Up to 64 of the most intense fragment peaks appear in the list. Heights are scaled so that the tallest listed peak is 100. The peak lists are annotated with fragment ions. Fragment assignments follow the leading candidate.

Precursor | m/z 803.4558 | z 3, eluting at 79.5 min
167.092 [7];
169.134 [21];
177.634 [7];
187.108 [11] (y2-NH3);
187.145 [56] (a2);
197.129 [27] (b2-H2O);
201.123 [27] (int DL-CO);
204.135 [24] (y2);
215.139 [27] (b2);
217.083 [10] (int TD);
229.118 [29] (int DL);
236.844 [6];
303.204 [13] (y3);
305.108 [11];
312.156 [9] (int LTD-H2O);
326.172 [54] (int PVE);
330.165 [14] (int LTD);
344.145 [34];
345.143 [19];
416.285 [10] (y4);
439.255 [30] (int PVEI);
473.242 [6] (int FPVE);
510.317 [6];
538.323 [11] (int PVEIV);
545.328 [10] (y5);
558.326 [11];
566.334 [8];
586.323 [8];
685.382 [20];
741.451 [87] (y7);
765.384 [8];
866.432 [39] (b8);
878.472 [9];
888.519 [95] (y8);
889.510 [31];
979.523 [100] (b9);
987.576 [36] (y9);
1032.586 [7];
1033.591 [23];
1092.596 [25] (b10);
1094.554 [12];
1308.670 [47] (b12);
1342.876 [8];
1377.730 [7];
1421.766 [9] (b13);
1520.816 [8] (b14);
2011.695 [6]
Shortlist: {"TLTAVH(+57.02)DAILTDLVFPVEIVGK": 0.50, "TLTAVHD(+57.02)AILTDLVFPVEIVGK": 0.25}
The fragments leave the site open.
Observed mass: 2407.346 Da

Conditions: Sample species: Sordaria macrospora. Recorded for this sample: genotype: wild type; medium: SWG medium. The protease here was trypsin. Instrument = Q Exactive HF; fragmentation = HCD.